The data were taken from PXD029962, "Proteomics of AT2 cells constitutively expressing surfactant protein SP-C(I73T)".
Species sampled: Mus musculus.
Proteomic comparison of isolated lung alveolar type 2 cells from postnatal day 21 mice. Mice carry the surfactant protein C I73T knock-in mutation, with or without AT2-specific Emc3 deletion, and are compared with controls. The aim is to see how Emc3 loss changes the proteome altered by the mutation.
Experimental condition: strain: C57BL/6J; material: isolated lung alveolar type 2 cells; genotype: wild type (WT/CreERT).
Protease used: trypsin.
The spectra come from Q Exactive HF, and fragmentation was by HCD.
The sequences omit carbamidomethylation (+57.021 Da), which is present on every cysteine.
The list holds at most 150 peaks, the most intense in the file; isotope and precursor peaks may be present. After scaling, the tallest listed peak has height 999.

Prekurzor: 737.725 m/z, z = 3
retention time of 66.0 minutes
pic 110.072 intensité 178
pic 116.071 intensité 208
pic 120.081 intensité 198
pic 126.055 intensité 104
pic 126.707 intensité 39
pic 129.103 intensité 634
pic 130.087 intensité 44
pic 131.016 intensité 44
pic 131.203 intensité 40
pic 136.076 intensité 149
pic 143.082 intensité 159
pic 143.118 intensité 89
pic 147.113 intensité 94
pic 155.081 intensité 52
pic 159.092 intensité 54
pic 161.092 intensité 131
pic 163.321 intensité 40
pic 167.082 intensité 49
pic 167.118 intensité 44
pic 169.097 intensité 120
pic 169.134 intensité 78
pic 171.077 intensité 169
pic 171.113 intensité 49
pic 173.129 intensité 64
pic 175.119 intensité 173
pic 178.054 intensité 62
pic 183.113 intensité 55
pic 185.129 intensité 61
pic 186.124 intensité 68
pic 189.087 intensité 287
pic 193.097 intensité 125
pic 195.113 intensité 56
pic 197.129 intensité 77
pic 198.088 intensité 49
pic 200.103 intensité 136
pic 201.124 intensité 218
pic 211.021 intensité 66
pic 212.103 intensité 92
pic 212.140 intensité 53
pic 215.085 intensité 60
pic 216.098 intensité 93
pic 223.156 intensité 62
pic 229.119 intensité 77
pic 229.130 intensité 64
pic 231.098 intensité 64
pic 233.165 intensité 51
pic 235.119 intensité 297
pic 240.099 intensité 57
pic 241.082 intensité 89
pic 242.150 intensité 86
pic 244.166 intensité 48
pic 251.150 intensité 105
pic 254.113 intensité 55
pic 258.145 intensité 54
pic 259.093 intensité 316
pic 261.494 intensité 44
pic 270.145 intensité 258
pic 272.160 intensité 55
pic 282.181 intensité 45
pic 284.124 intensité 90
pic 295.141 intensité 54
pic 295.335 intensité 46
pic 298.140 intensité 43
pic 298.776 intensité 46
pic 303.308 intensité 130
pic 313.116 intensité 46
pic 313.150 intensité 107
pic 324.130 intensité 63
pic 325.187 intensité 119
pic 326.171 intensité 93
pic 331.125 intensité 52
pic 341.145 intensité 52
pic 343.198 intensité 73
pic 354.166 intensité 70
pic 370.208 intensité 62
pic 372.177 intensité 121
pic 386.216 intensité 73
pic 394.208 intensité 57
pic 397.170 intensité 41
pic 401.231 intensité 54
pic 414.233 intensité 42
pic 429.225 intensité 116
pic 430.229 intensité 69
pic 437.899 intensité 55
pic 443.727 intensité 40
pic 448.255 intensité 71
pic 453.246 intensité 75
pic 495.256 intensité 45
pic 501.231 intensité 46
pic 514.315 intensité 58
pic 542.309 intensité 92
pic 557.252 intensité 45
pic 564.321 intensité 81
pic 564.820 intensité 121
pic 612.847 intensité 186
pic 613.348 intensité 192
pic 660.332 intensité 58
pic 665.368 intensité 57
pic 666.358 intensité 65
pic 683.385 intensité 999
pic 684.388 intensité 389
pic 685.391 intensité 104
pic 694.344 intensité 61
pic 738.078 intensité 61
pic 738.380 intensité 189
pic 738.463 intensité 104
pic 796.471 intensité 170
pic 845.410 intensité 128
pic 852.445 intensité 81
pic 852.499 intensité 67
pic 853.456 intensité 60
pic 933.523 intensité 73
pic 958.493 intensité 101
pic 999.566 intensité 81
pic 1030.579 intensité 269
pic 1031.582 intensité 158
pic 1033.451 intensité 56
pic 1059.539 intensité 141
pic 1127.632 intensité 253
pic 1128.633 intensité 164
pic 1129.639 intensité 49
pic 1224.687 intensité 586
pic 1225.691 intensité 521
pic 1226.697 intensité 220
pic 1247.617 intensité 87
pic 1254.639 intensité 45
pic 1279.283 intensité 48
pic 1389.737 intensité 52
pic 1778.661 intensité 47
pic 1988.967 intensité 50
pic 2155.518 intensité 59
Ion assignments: {"175.119": "y1 +R", "386.216": "y3 +PN", "683.385": "y6 +PVT", "796.471": "y7 +I", "933.523": "y8 +H", "1030.579": "y9 +P", "1127.632": "y10 +P", "564.321": "y10++", "1224.687": "y11 +P", "612.847": "y11++", "189.087": "b2 +ST", "665.368": "y6-H2O", "666.358": "y6-NH3", "171.077": "b2-H2O", "270.145": "b3-H2O", "161.092": "a2", "242.150": "int(GLA)", "272.160": "int(TGL)", "295.141": "int(TPN-H2O)", "313.116": "int(DNT-H2O)", "313.150": "int(TPN)", "331.125": "int(DNT)", "343.198": "int(TGLA)", "370.208": "int(GLAQ)", "394.208": "int(AQPP)", "429.225": "int(PPPH)", "542.309": "int(PPPHI)", "110.072": "imm. H", "430.229": "int(PPPH) isotope", "613.348": "y11++ isotope", "684.388": "y6 isotope", "685.391": "y6 2nd isotope", "1031.582": "y9 isotope", "1128.633": "y10 isotope", "1129.639": "y10 2nd isotope", "1225.691": "y11 isotope", "1226.697": "y11 2nd isotope"}
Rank 1: STVDNTGLAQPPPHIPVTPNR
Match probability: 90%
Alternatives: n/a
Formula: C96H155N29O31
Calculated monoisotopic mass: 2210.1444 Da
Matched intensity: 45%
Bond coverage: 9 of 20
Protein match: Tensin-3 (Tns3, Q5SSZ5)
Position in protein: 615-635
Order not shown by the fragments: S1-T2, V3-Q10, P16-T18, P19-N20